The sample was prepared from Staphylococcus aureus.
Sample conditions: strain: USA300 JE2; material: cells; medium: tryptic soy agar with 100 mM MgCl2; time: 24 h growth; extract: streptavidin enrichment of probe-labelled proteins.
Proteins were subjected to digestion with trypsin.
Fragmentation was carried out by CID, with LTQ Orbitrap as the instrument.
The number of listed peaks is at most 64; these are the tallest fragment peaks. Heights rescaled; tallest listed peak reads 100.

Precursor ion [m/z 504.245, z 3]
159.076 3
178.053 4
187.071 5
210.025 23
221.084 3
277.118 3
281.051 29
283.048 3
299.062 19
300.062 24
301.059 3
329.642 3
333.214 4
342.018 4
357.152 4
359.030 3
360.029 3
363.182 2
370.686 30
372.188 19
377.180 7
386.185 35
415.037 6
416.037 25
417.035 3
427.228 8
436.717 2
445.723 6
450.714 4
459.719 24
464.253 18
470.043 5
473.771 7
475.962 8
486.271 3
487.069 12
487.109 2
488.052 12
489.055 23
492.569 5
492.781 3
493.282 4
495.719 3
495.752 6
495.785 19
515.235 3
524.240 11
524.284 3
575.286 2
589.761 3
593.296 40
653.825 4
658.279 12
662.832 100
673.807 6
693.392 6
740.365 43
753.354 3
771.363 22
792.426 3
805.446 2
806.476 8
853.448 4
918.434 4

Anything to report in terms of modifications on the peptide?
No reportable modification.

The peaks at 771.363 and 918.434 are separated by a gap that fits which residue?
Delta = 147.071; match: phenylalanine (F) (residue mass 147.068).

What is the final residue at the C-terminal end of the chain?
K, lysine.

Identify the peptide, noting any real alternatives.
DAGREELFEMSVK (prob. 99%)

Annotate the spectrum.
333.214: y3 +SVK; 464.253: y4 +M; 593.296: y5 +E; 740.365: y6 +F; 370.686: y6^2; 853.448: y7 +L; 427.228: y7^2; 662.832: y11^2; 187.071: b2 +DA; 658.279: b6; 329.642: b6^2; 771.363: b7 +L; 386.185: b7^2; 918.434: b8 +F; 459.719: b8^2; 524.240: b9^2 +E; 589.761: b10^2 +M; 575.286: y5-H2O; 653.825: y11-H2O^2; 753.354: b7-H2O; 377.180: b7-H2O^2; 450.714: b8-H2O^2; 515.235: b9-H2O^2; 673.807: b12-H2O^2; 159.076: a2; 277.118: internal FE

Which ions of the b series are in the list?
b2, b6, b7, b8, b9 and b10.

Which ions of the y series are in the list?
y3, y4, y5, y6, y7 and y11.

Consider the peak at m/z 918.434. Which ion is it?
mz=918.434; ion=b8; description=the first 8 residues (DAGREELF), charge 1+

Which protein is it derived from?
Citrate synthase (citZ, A0A380E2L7), residues 281 to 293; the same sequence is also encoded elsewhere (other genes: 7).